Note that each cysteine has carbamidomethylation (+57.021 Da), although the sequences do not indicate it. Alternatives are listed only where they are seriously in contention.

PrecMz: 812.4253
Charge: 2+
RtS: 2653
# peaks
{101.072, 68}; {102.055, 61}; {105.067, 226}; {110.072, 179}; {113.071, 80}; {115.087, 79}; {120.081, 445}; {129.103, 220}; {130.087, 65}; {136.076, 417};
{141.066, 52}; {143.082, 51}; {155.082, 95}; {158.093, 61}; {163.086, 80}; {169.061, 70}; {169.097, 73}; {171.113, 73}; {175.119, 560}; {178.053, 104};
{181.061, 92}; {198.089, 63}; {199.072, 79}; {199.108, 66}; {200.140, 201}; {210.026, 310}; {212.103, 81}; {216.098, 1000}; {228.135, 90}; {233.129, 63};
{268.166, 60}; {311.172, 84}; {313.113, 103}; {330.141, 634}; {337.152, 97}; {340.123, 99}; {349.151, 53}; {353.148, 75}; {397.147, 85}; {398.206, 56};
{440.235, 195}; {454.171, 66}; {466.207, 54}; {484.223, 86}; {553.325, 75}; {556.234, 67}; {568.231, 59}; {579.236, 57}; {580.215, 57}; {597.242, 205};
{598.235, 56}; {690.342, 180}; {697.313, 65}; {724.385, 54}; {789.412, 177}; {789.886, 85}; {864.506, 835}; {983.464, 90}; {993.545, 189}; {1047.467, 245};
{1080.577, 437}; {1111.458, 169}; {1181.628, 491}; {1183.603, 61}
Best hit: SQNLTSEPTLLQHR
Probability correct: 99%
Molecular formula: C68H114N22O24
Precursor error: -1.0 ppm
Intensity explained: 52%
Cleavages seen: 9 of 13
Source protein: Epidermal growth factor receptor kinase substrate 8-like protein 3 (EPS8L3, Q8TE67)
Position in protein: 17-30
Protein's organism: Homo sapiens
Identified fragments:
101.07,Imm-Q
102.06,Imm-E
110.07,Imm-H
158.09,y(1)-NH3
171.11,internal PT-CO
175.12,y(1)
198.09,b(2)-H2O
199.07,b(2)-NH3
199.11,internal PT
200.14,internal NL-CO
216.10,b(2)
228.14,internal NL
313.11,b(3)-NH3
330.14,b(3)
440.24,y(3)
553.33,y(4)
864.51,y(7)
993.55,y(8)
1080.58,y(9)
1181.63,y(10)

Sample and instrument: The sample was obtained from Homo sapiens. Experimental condition: material: colon tissue; method: LC-MS/MS, Q Exactive HF. Acquired with HCD fragmentation.